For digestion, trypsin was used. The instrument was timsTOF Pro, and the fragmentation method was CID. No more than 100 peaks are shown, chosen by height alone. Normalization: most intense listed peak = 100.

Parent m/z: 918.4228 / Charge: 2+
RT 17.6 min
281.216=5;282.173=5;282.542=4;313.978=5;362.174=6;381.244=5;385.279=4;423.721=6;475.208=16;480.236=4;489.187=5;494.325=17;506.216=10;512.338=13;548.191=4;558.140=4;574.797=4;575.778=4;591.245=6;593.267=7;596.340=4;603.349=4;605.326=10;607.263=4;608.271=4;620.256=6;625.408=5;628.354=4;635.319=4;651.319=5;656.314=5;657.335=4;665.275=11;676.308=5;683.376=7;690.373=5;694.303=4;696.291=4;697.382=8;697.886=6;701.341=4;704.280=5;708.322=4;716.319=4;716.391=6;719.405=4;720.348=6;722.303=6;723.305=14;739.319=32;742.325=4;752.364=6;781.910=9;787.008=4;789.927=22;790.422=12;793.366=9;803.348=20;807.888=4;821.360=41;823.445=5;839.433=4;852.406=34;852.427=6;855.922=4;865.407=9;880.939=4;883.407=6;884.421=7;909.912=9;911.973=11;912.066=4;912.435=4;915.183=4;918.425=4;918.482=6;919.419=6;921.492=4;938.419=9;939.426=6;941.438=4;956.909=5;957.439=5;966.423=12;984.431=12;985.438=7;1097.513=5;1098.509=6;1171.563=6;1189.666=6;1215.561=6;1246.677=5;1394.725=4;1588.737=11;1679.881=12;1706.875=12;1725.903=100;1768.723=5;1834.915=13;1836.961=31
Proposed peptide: TVDEGYGVYLTYNLDGG
How sure: 90%
Calculated mass: 1834.8261 Da
Explained intensity: 29%
Residues whose order the peaks leave open: T1-Y6, T11-Y12, N13-L14, D15-G17
Peak labels: y5 = 475.208, y6-18 = 620.256, b6 = 665.275, a7 = 694.303, b7-18 = 704.280, b7 = 722.303, y7 = 739.319, a8 = 793.366, b8-18 = 803.348, b8 = 821.360, y8 = 852.406, precursor-17^2+ = 909.912, b9-18 = 966.423, b9 = 984.431, b9 M+1 = 985.438, b10 = 1097.513, b10 M+1 = 1098.509, y11 = 1171.563, b14 = 1588.737